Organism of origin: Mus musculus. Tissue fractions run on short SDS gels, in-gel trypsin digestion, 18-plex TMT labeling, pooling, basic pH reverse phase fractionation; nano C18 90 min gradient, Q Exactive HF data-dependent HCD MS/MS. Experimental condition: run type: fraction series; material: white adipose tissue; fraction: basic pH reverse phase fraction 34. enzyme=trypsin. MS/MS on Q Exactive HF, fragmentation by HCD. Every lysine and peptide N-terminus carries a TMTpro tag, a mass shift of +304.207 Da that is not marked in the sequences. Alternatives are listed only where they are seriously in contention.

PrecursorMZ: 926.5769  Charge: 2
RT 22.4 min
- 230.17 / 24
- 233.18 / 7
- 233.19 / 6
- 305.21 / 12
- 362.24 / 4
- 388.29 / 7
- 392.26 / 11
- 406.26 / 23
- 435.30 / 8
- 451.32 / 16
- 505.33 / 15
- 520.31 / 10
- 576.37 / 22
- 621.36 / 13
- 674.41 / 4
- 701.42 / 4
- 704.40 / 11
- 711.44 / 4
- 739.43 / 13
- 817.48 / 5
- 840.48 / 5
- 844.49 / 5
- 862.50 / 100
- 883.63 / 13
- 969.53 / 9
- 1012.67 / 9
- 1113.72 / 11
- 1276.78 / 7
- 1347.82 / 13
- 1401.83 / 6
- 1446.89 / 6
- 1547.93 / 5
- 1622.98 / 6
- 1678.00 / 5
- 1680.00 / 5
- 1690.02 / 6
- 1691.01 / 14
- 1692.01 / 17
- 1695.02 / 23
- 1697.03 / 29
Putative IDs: {"TVAYTEKK": 0.99}
PTMs: only the fixed ones
Chemical formula: C66[13C]21H145N13[15N]6O23
Calculated monoisotopic mass: 1851.1287 Da
Precursor error: +5.7 ppm
Bond coverage: 7 of 7
Protein's organism: Mus musculus
Peak assignments: cleaved tag 305.21, b1 406.26, y1 451.32, b2 505.33, b3 576.37, y6++ 674.41, b7++ 701.42, a4 711.44, b4 739.43, b5 840.48, y2 883.63, b6 969.53, y3 1012.67, y4 1113.72, y5 1276.78, y6 1347.82, b7 1401.83, y7 1446.89